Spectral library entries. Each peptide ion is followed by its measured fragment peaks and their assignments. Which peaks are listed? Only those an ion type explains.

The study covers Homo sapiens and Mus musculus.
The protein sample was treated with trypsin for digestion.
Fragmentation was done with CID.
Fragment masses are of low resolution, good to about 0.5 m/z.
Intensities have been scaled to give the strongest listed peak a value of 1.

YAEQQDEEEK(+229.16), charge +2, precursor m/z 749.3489
235.20   0.08 "b2" | 364.10   0.13 "b3" | 376.19   0.75 "y1" |
474.20   0.04 "b4-H2O" | 487.21   0.06 "y2-H2O" | 492.20   0.17 "b4" |
503.79   0.09 "y6²⁺" | 505.31   0.85 "y2" | 558.89   0.25 "y7-H2O²⁺" |
567.85   0.19 "y7²⁺" | 602.17   0.07 "b5-H2O" | 603.21   0.08 "b5-NH3" |
616.38   0.08 "y3-H2O" | 620.33   0.24 "b5" | 623.53   0.11 "y8-H2O²⁺" |
632.37   0.27 "y8²⁺" | 634.42   0.60 "y3" | 667.83   0.13 "y9²⁺" |
735.19   0.22 "b6" | 740.42   0.28 "prec-H2O²⁺" | 763.31   0.36 "y4" |
846.24   0.06 "b7-H2O" | 860.49   0.06 "y5-H2O" | 864.32   0.12 "b7" |
878.46   1.00 "y5" | 879.40   0.05 "y5 iso1" | 976.42   0.05 "b8-NH3" |
988.48   0.10 "y6-H2O" | 989.40   0.13 "y6-NH3" | 993.31   0.27 "b8" |
1006.61   0.64 "y6" | 1117.44   0.09 "y7-NH3" | 1122.45   0.29 "b9" |
1134.62   0.22 "y7" | 1263.64   0.04 "y8"
Probability: 99%

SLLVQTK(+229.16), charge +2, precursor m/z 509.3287
201.17   0.14 "b2" | 296.22   0.07 "b3-H2O" | 314.16   0.29 "b3" |
352.91   0.10 "y4²⁺" | 359.19   0.04 "y1-NH3" | 376.36   0.62 "y1" |
377.46   0.13 "y1 iso1" | 409.38   0.28 "y5²⁺" | 477.42   0.79 "y2" |
500.06   0.95 "prec-H2O²⁺" | 541.40   0.11 "b5" | 605.36   1.00 "y3" |
642.25   0.21 "b6" | 643.09   0.11 "b6 iso1" | 704.72   0.21 "y4" |
705.69   0.06 "y4 iso1"
Probability: 95%